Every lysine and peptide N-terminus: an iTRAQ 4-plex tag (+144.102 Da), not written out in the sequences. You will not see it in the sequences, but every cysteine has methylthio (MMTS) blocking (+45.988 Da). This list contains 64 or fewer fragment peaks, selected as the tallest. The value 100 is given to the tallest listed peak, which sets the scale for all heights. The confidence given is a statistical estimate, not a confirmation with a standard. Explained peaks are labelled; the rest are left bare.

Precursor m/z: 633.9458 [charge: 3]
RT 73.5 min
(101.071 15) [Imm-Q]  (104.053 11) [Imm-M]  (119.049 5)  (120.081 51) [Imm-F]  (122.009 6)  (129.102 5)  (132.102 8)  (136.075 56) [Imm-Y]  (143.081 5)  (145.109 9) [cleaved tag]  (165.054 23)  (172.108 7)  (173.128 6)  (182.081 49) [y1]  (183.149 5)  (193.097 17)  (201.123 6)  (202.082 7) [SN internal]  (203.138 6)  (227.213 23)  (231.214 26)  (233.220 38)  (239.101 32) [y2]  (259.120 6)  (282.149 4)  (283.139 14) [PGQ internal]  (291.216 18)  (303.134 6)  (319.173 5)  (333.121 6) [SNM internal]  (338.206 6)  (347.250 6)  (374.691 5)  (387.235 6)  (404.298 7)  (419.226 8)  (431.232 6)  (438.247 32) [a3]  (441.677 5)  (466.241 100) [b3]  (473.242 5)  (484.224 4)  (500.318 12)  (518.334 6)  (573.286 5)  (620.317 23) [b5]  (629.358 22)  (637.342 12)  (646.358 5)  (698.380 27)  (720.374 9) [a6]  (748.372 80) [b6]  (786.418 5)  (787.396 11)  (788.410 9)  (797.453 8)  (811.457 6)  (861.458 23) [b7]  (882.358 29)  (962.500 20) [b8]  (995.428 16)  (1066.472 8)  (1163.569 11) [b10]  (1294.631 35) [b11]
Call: SAYPGQITSNMFCAGY
Confidence: 0.99
Mods: only the fixed ones; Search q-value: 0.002; Protein: Serine protease 1 (PRSS1, P00760); Location: 173-188; Taxon: Bos taurus; Neutral mass: 1898.816 Da

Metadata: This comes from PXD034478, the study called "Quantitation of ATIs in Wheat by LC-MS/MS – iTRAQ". The study's record names Triticum aestivum and Triticum turgidum subsp. durum. Sample details: material: wholemeal flour (grain); extract: total extractable protein (50% 1-propanol, Tris-HCl, DTT), tryptic peptides; itraq mix: control cultivar (114, 116) and ATI-silenced line (115, 117). Enzyme: trypsin. Instrument = Q Exactive HF.